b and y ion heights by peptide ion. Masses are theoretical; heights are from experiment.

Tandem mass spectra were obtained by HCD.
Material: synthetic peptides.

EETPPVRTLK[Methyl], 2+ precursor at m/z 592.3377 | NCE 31
- 412.771 -> 100 <y7 2+>
- 824.535 -> 61 <y7>
- 463.295 -> 54 <y8 2+>
- 259.092 -> 25 <b2>
- 727.482 -> 25 <y6>
- 161.128 -> 15 <y1>
- 925.583 -> 14 <y8>
- 527.816 -> 13 <y9 2+>
- 1023.547 -> 9 <b9>
- 364.245 -> 6 <y6 2+>
- 360.140 -> 4 <b3>
- 531.361 -> 3 <y4>
- 274.213 -> 2 <y2>
- 910.463 -> 2 <b8>
- 630.430 -> 1 <y5>

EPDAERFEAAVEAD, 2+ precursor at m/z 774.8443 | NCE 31
- 134.045 -> 100 <y1>
- 205.082 -> 82 <y2>
- 1116.496 -> 77 <b10>
- 1215.564 -> 70 <b11>
- 558.751 -> 44 <b10 2+>
- 1344.607 -> 30 <b12>
- 334.124 -> 23 <y3>
- 1045.458 -> 21 <b9>
- 608.286 -> 19 <b11 2+>
- 974.421 -> 18 <b8>
- 523.233 -> 16 <b9 2+>
- 845.379 -> 9 <b7>
- 433.193 -> 7 <y4>
- 672.807 -> 7 <b12 2+>
- 1007.479 -> 5 <y9>
- 1322.586 -> 5 <y12>
- 698.310 -> 4 <b6>
- 1207.559 -> 4 <y11>
- 227.103 -> 2 <b2>

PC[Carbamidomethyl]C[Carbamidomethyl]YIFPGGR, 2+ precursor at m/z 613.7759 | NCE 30
- 969.461 -> 100 <y8>
- 533.283 -> 59 <y5>
- 386.215 -> 57 <y4>
- 809.430 -> 54 <y7>
- 258.091 -> 49 <b2>
- 1129.492 -> 45 <y9>
- 646.367 -> 43 <y6>
- 418.121 -> 24 <b3>
- 581.185 -> 21 <b4>
- 565.250 -> 13 <y9 2+>
- 694.269 -> 12 <b5>
- 841.337 -> 6 <b6>
- 175.119 -> 5 <y1>
- 289.162 -> 5 <y3>

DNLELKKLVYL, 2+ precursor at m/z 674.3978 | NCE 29
- 295.165 -> 100 <y2>
- 230.077 -> 86 <b2>
- 1053.630 -> 43 <b9>
- 343.161 -> 30 <b3>
- 472.204 -> 26 <b4>
- 616.884 -> 22 <y10 2+>
- 559.863 -> 20 <y9 2+>
- 608.850 -> 17 <b10 2+>
- 954.562 -> 16 <b8>
- 1005.634 -> 16 <y8>
- 763.508 -> 15 <y6>
- 876.592 -> 15 <y7>
- 635.413 -> 13 <y5>
- 527.319 -> 11 <b9 2+>
- 585.288 -> 10 <b5>
- 841.478 -> 8 <b7>
- 132.102 -> 6 <y1>
- 503.321 -> 5 <y8 2+>
- 394.234 -> 4 <y3>
- 1118.718 -> 4 <y9>
- 477.785 -> 3 <b8 2+>
- 713.383 -> 2 <b6>
- 438.799 -> 1 <y7 2+>
- 1216.694 -> 1 <b10>

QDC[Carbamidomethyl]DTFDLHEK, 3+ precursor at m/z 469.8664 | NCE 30
- 641.325 -> 100 <y5>
- 413.214 -> 56 <y3>
- 788.394 -> 52 <y6>
- 526.298 -> 49 <y4>
- 394.701 -> 32 <y6 2+>
- 263.653 -> 24 <y4 2+>
- 445.224 -> 22 <y7 2+>
- 276.155 -> 20 <y2>
- 502.738 -> 18 <y8 2+>
- 889.441 -> 17 <y7>
- 321.166 -> 15 <y5 2+>
- 582.753 -> 15 <y9 2+>
- 244.093 -> 14 <b2>
- 147.113 -> 13 <y1>
- 1004.468 -> 9 <y8>
- 620.198 -> 8 <b5>
- 207.111 -> 7 <y3 2+>
- 519.150 -> 7 <b4>
- 631.243 -> 6 <b10 2+>
- 640.267 -> 4 <y10 2+>
- 404.123 -> 2 <b3>

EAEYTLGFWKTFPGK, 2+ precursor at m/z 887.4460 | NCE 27
- 301.187 -> 100 <y3>
- 1067.567 -> 74 <y9>
- 1180.651 -> 32 <y10>
- 330.130 -> 26 <b3>
- 863.477 -> 26 <y7>
- 1281.699 -> 24 <y11>
- 722.885 -> 22 <y12 2+>
- 1473.705 -> 20 <b12>
- 448.255 -> 15 <y4>
- 1010.546 -> 15 <y8>
- 677.398 -> 14 <y6>
- 549.303 -> 13 <y5>
- 787.406 -> 13 <y13 2+>
- 594.241 -> 11 <b5>
- 822.925 -> 11 <y14 2+>
- 641.353 -> 10 <y11 2+>
- 147.113 -> 8 <y1>
- 911.415 -> 8 <b8>
- 1326.636 -> 8 <b11>
- 201.087 -> 7 <b2>
- 1444.762 -> 7 <y12>
- 707.325 -> 6 <b6>
- 493.193 -> 5 <b4>
- 764.346 -> 5 <b7>
- 204.134 -> 4 <y2>
- 1097.494 -> 4 <b9>
- 590.829 -> 3 <y10 2+>
- 534.287 -> 1 <y9 2+>
- 814.393 -> 1 <b14 2+>

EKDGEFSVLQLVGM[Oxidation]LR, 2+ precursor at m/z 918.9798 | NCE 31
- 945.555 -> 100 <y8>
- 492.260 -> 66 <y4>
- 1131.655 -> 61 <y10>
- 1278.724 -> 54 <y11>
- 832.471 -> 51 <y7>
- 591.328 -> 36 <y5>
- 1044.623 -> 31 <y9>
- 704.412 -> 30 <y6>
- 373.172 -> 26 <b3>
- 892.405 -> 26 <b8>
- 559.236 -> 21 <b5>
- 175.119 -> 20 <y1>
- 1464.788 -> 19 <y13>
- 1005.489 -> 18 <b9>
- 706.304 -> 11 <b6>
- 775.382 -> 11 <b14 2+>
- 1579.815 -> 11 <y14>
- 288.203 -> 9 <y2>
- 1345.700 -> 6 <b12>

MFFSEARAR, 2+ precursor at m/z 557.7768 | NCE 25
- 279.116 -> 100 <b2>
- 175.119 -> 78 <y1>
- 418.722 -> 72 <y7 2+>
- 836.437 -> 45 <y7>
- 473.294 -> 44 <y4>
- 689.369 -> 40 <y6>
- 940.435 -> 31 <b8>
- 492.257 -> 29 <y8 2+>
- 237.151 -> 26 <y4 2+>
- 246.156 -> 20 <y2>
- 426.185 -> 19 <b3>
- 869.397 -> 18 <b7>
- 983.506 -> 13 <y8>
- 642.259 -> 10 <b5>
- 513.217 -> 9 <b4>

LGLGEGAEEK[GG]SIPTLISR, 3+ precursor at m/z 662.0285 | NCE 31
- 686.420 -> 100 <y6>
- 343.713 -> 21 <y6 2+>
- 886.536 -> 9 <y8>
- 589.367 -> 8 <y5>
- 171.113 -> 6 <b2>
- 488.319 -> 6 <y4>
- 850.944 -> 5 <y15 2+>
- 856.405 -> 5 <b9>
- 935.997 -> 5 <y17 2+>
- 175.119 -> 4 <y1>
- 375.235 -> 4 <y3>
- 799.504 -> 4 <y7>
- 1185.575 -> 4 <b11>
- 262.151 -> 3 <y2>
- 727.362 -> 3 <b8>
- 1298.659 -> 3 <b12>
- 284.197 -> 2 <b3>
- 341.218 -> 2 <b4>
- 470.261 -> 2 <b5>
- 527.282 -> 2 <b6>
- 598.320 -> 2 <b7>
- 822.434 -> 2 <y14 2+>
- 1098.543 -> 2 <b10>
- 1128.674 -> 2 <y9>
- 593.291 -> 1 <b11 2+>

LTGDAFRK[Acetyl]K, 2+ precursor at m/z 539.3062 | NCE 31
- 215.139 -> 100 <b2>
- 482.764 -> 97 <y8 2+>
- 863.473 -> 80 <y7>
- 964.521 -> 44 <y8>
- 432.240 -> 38 <y7 2+>
- 691.425 -> 28 <y5>
- 346.216 -> 13 <y5 2+>
- 620.388 -> 13 <y4>
- 806.452 -> 10 <y6>
- 147.113 -> 7 <y1>
- 403.730 -> 6 <y6 2+>
- 387.187 -> 5 <b4>
- 473.319 -> 5 <y3>
- 317.218 -> 4 <y2>
- 931.500 -> 3 <b8>
- 761.394 -> 2 <b7>
- 272.160 -> 1 <b3>
- 466.253 -> 1 <b8 2+>

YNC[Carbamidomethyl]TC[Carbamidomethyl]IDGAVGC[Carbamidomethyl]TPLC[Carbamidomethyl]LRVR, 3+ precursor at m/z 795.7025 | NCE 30
- 787.401 -> 100 <y14 2+>
- 729.887 -> 97 <y13 2+>
- 923.958 -> 84 <y16 2+>
- 974.482 -> 73 <y17 2+>
- 1054.497 -> 65 <y18 2+>
- 843.943 -> 53 <y15 2+>
- 278.114 -> 36 <b2>
- 616.324 -> 20 <y10 2+>
- 438.144 -> 16 <b3>
- 665.858 -> 12 <y11 2+>
- 1111.518 -> 10 <y19 2+>
- 701.376 -> 7 <y12 2+>
- 457.274 -> 6 <y7 2+>
- 175.119 -> 5 <y1>
- 539.192 -> 4 <b4>
- 507.797 -> 3 <y8 2+>
- 587.813 -> 2 <y9 2+>
- 699.223 -> 2 <b5>

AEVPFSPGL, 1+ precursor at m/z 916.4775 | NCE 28
- 617.329 -> 100 <y6>
- 286.176 -> 60 <y3>
- 373.208 -> 43 <y4>
- 631.309 -> 38 <b6>
- 716.398 -> 15 <y7>
- 201.087 -> 7 <b2>
- 300.155 -> 6 <b3>
- 397.208 -> 5 <b4>
- 544.277 -> 3 <b5>
- 189.123 -> 2 <y2>
- 728.361 -> 1 <b7>
- 785.383 -> 1 <b8>